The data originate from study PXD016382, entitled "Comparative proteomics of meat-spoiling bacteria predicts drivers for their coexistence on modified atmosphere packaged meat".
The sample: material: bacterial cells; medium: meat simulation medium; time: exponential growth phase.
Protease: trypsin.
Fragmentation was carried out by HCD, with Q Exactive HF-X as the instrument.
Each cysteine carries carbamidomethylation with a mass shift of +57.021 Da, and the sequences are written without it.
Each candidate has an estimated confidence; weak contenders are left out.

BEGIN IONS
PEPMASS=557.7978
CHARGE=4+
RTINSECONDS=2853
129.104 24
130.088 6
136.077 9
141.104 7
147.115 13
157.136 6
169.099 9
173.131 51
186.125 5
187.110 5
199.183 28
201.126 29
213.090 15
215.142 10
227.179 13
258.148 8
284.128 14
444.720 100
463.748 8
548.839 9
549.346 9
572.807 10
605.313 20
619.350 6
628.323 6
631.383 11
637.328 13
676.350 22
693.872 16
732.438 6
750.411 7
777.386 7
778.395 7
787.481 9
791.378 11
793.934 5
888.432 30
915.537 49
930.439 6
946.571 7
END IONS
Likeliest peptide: VDIENASLLEGQHVHYYIK (90%)
PTMs: none
Chemical formula: C101H154N26O31
Calculated monoisotopic mass: 2227.1273 Da
Error: +15.6 ppm
Explained intensity: 18%
Labelled peaks: 129.104 is y1-H2O, 130.088 is y1-NH3, 136.077 is imm Y, 147.115 is y1, 187.110 is a2, 572.807 is y9++, 628.323 is y10-H2O++, 637.328 is y10++, 693.872 is y11++, 750.411 is y12++, 793.934 is y13++
Likely co-fragmented peptide: LLPDAPDFAR/2 at m/z 557.81, with 227.179 is b2, 605.313 is y5, 676.350 is y6, 791.378 is y7, 888.432 is y8